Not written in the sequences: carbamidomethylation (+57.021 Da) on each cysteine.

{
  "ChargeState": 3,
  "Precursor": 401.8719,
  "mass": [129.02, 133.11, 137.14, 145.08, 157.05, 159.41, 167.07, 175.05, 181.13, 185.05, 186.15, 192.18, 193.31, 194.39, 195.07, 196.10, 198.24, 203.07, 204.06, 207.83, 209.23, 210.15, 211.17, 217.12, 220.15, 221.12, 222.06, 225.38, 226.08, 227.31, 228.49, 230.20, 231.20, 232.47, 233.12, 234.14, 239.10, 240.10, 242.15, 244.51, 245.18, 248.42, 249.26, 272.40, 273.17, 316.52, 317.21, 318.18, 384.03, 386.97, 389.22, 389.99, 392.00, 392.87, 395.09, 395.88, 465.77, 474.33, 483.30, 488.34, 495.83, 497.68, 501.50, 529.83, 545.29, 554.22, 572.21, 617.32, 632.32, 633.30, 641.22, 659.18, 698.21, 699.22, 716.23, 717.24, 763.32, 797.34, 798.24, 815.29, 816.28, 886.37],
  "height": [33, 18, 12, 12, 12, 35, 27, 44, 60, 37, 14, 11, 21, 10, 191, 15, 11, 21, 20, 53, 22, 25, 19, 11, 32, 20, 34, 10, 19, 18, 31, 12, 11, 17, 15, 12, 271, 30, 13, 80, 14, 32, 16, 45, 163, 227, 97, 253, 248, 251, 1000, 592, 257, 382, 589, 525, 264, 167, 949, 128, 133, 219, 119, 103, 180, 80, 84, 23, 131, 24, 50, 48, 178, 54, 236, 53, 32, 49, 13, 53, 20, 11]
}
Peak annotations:
| m/z | ion |
|---|---|
| 181.13 | y1 +R[Label:13C(6)] |
| 318.18 | y2 +H |
| 389.22 | y3 +A |
| 195.07 | y3++ |
| 488.34 | y4 +V |
| 545.29 | y5 +G |
| 273.17 | y5++ |
| 632.32 | y6 +S |
| 763.32 | y7 +M |
| 483.30 | y9++ +TT |
| 239.10 | b2 +TH |
| 572.21 | b5 +TTM |
| 659.18 | b6 +S |
| 716.23 | b7 +G |
| 815.29 | b8 +V |
| 886.37 | b9 +A |
| 474.33 | y9-H2O++ |
| 554.22 | b5-H2O |
| 641.22 | b6-H2O |
| 797.34 | b8-H2O |
| 316.52 | y6++ or y9-H2O+++ |
| 633.30 | y6 isotope |
| 717.24 | b7 isotope |
| 798.24 | b8-H2O isotope |
| 816.28 | b8 isotope |
Leading candidate: THTTMSGVAHR[Label:13C(6)]
Conf.: 99%
Molecular formula: C42[13C]6H80N18O16S | Calculated mass: 1202.5922 Da | Matched intensity: 47% | Protein: Propionyl-CoA carboxylase beta chain, mitochondrial (PCCB, P05166) | Organism: Homo sapiens | Residues the ladder does not order: T1-H2

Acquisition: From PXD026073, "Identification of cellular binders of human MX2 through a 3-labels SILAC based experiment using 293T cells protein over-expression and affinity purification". This sample is of Homo sapiens origin. Cleaved with trypsin. Recorded on LTQ Orbitrap Velos. Low-resolution MS/MS; allow 0.5 m/z on fragment masses.